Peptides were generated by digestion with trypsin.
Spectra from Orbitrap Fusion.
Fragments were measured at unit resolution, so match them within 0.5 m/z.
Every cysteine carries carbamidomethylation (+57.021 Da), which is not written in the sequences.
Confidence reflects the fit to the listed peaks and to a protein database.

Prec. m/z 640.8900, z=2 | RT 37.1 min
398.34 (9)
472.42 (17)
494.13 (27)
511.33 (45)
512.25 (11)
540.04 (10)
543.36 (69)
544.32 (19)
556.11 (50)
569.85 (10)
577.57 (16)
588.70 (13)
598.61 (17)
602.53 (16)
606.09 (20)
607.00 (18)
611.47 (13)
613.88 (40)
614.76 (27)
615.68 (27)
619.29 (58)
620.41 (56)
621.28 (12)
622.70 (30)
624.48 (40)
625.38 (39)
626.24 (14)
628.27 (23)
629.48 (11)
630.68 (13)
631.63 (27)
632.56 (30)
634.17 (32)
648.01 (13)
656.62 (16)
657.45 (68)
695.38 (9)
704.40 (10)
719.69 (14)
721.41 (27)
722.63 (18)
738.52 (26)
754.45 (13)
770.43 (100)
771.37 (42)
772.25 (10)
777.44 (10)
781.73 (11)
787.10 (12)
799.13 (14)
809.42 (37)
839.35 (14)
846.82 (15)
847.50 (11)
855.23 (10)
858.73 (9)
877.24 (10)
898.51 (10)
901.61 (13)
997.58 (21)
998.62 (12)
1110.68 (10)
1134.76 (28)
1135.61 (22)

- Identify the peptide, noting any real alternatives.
  AVLNLLNPWLK
Estimated probability: 0.99

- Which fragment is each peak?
  b4 = 398.34, b5 = 511.33, b5 M+1 = 512.25, y4 = 543.36, y4 M+1 = 544.32, y9++ = 556.11, b6 = 624.48, y5 = 657.45, b7 = 738.52, y6 = 770.43, y6 M+1 = 771.37, y8 = 997.58, y8 M+1 = 998.62, y9 = 1110.68, b10 = 1134.76, b10 M+1 = 1135.61

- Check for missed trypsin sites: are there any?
  Missed cleavages: none.